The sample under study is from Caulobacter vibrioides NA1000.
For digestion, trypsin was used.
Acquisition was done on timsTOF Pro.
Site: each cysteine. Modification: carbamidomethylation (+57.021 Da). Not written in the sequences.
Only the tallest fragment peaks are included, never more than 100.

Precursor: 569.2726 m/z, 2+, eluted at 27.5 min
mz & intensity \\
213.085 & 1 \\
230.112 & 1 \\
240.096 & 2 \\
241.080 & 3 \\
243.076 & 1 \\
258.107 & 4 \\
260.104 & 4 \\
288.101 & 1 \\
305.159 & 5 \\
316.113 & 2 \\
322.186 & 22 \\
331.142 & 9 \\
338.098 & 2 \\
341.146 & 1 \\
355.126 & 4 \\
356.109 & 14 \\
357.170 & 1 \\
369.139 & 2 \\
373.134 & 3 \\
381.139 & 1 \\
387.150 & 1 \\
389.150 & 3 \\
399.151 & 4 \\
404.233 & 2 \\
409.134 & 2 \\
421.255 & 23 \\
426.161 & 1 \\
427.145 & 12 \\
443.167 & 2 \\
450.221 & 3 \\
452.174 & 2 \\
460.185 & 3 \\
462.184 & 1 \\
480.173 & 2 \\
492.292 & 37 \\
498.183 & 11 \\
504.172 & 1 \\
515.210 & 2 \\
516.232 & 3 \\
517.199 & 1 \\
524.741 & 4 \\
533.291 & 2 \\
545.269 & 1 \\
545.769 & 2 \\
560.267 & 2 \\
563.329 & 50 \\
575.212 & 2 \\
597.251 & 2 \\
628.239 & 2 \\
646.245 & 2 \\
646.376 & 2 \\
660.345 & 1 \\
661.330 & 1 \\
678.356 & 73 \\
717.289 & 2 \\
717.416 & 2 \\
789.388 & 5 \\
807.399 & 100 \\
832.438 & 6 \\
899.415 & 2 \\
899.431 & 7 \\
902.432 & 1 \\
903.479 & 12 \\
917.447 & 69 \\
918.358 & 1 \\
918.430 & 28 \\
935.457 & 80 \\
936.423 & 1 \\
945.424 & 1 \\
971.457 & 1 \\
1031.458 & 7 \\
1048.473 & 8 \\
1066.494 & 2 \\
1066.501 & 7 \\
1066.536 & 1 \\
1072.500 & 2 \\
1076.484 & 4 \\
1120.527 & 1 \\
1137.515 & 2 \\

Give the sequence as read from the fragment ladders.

The precursor, m/z 569.2726 with charge state 2+, has neutral mass 1136.531 Da.

y series, read from the C-terminus, beginning at water plus a proton (19.018):
y2 322.186: +303.168 = a gap, perhaps F + R
y3 421.255: +99.069 = V
y4 492.292: +71.037 = A
y5 563.329: +71.037 = A
y6 678.356: +115.027 = D
y7 807.399: +129.043 = E
y8 935.457: +128.058 = Q
y9 1066.501: +131.044 = M
Going from the last y ion to the whole peptide (MH+): 71.04 = A

Reading from the N-terminal end, the b series starts at a proton (1.007):
b(n) 331.142: +330.135 = a gap, left open
b(n) 460.185: +129.043 = E
b(n) 575.212: +115.027 = D
b(n) 646.245: +71.033 = A
b(n) 717.289: +71.044 = A
Final b -> MH+ less water: 402.24 = a gap, left open

From these steps alone: AMQEDAAV<303.168>.

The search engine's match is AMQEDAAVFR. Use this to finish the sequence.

FR accounts for the 303.168 gap (calc. 303.170).
The whole peptide comes to 1136.528 Da, against 1136.531 measured.

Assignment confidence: 99%
Peak assignments:
y7	807.399
y8	935.457
y6	678.356
y8-H2O	917.447
y5	563.329
y4	492.292
y8-NH3	918.430
y3	421.255
y2	322.186
b3	331.142
y9	1066.501
y7-H2O	789.388
y2-NH3	305.159
internal QE	258.107
internal MQ	260.104
internal QED-H2O	355.126
b4	460.185
internal QED	373.134
internal MQE	389.150
b5	575.212
y3-NH3	404.233
b6-H2O	628.239
internal QE-H2O	240.096
b6	646.245
parent-H2O^2	560.267
internal EDA	316.113
b7	717.289
internal QE-CO	230.112
y6-H2O	660.345
y6-NH3	661.330
internal EDAA	387.150
internal MQED	504.172